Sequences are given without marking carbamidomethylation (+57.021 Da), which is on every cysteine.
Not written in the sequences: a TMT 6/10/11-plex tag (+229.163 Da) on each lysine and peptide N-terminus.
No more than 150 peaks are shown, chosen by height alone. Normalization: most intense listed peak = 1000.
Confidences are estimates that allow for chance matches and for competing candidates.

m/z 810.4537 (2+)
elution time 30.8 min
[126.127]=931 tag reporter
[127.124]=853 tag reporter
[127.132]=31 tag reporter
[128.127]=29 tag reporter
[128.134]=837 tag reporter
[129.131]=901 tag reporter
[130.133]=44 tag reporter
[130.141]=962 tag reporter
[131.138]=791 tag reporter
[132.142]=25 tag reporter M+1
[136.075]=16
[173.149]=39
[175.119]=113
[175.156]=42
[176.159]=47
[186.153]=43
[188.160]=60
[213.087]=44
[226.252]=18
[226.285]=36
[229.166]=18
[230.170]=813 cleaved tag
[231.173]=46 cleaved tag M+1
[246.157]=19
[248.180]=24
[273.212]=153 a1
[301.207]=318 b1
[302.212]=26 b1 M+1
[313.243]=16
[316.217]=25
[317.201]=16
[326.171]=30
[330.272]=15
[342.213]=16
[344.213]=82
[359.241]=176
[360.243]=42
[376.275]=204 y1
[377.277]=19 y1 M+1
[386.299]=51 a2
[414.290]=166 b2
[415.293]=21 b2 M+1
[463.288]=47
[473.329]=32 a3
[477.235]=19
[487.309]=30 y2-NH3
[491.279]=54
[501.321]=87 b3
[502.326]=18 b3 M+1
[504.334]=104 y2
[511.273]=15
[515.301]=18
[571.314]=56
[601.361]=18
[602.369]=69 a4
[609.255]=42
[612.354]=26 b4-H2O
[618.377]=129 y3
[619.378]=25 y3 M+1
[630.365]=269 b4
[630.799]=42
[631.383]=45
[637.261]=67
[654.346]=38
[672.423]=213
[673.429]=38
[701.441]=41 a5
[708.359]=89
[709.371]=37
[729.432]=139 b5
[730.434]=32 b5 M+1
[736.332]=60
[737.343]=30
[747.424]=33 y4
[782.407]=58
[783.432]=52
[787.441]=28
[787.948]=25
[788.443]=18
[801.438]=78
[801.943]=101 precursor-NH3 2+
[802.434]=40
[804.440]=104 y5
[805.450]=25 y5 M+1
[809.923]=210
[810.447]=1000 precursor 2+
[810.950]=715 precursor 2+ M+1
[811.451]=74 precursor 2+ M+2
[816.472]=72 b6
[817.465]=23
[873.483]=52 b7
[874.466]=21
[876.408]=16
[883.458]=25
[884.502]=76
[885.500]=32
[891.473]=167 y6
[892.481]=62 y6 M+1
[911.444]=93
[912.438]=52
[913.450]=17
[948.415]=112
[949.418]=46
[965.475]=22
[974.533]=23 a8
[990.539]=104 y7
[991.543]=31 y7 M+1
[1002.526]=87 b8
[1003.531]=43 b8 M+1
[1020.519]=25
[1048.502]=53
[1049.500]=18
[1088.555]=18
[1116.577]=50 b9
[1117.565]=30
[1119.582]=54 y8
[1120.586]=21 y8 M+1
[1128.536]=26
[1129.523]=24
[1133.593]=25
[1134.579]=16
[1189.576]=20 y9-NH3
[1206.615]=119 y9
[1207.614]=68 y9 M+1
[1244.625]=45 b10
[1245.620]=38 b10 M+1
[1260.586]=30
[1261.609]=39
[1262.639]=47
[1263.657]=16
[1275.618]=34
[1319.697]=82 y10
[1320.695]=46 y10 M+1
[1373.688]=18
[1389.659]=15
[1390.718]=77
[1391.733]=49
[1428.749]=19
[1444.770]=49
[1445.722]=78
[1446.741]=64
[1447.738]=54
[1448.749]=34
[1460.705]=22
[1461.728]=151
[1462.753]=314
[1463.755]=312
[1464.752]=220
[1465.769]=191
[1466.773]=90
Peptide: ALSEVSGENQK (near certain, 99%)
Modifications: only the fixed ones
Intensity explained: 69%
Observed mass: 1618.893 Da
Residues whose order the peaks leave open: none

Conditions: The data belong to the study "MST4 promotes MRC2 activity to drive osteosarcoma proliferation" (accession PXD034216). The sample was taken from Homo sapiens. Conditions of this sample: strain: SaOS-2; material: osteosarcoma cells; tmt mix: MST4 overexpression and empty vector control, three replicates each. Proteins were proteolysed with trypsin. How were the spectra acquired? On Orbitrap Fusion, using HCD.